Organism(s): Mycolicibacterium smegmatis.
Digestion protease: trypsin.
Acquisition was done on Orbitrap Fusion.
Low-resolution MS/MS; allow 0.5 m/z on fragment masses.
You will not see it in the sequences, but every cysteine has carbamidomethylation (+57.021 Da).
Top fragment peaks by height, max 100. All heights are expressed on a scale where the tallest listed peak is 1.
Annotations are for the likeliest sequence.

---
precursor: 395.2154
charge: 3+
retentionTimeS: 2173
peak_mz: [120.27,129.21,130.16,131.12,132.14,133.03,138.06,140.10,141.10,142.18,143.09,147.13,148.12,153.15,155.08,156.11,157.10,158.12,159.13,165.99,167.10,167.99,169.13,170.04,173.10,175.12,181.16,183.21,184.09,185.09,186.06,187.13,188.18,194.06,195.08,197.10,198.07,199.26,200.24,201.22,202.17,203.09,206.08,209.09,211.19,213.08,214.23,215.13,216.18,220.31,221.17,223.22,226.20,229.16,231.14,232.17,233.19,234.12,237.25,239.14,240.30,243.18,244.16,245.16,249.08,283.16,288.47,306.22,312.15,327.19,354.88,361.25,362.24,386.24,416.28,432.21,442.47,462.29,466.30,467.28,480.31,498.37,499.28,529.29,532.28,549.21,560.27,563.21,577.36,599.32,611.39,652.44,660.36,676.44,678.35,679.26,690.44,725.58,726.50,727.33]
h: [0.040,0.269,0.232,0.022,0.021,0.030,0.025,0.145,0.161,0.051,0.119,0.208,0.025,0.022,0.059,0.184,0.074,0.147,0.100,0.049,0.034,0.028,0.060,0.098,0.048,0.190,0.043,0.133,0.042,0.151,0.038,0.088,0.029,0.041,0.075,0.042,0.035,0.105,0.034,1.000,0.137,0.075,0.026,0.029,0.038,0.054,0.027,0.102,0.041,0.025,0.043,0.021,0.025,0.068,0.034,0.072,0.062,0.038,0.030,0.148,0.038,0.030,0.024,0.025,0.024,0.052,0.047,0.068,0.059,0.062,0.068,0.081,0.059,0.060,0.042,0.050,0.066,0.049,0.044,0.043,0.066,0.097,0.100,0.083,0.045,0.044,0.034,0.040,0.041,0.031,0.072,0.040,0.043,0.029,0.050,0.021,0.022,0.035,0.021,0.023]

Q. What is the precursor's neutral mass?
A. The neutral mass is 1182.624 Da, from (m/z − 1.00728) × 3.

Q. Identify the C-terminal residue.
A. K = lysine.

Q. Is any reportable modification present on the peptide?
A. The answer is no.

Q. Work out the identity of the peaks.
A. 129.21 = y1-H2O, 147.13 = y1, 201.22 = a2, 229.16 = b2, 361.25 = y3, 498.37 = y4, 611.39 = y5

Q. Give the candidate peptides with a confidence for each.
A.
  DIETNLHTLK, 99%